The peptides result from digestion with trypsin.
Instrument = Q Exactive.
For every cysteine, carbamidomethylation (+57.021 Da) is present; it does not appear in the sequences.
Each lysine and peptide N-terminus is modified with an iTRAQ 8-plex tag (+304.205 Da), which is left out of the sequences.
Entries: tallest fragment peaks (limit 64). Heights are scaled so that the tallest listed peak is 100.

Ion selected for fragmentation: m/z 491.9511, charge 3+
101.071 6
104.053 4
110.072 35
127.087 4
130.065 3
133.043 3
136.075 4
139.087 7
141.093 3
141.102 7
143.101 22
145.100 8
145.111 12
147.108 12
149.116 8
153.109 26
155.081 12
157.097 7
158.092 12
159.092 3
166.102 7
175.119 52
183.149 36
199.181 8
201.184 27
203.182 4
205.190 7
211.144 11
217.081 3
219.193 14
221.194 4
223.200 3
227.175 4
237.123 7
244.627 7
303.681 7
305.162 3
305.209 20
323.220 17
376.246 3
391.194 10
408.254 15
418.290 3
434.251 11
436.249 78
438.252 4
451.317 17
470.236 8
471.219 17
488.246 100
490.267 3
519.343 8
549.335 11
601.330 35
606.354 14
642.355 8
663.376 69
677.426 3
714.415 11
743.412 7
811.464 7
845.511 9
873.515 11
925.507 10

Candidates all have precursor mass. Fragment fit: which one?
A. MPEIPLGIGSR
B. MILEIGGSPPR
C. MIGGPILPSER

C; MIGGPILPSER. For the b and y ions, the match counts are 2 for A, 4 for B and 13 for C.

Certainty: high
What each peak is: 104.053 imm(M), 127.087 internal-GP-CO, 155.081 internal-GP, 158.092 y1-NH3, 175.119 y1, 183.149 internal-PI-CO, 199.181 internal-IL-CO, 211.144 internal-PI, 217.081 internal-SE, 227.175 internal-IL, 244.627 y4++, 391.194 y3, 408.254 a1, 436.249 b1, 470.236 y4-H2O, 471.219 y4-NH3, 488.246 y4, 549.335 b2, 601.330 y5, 606.354 b3, 663.376 b4, 714.415 y6, 811.464 y7, 873.515 b6, 925.507 y9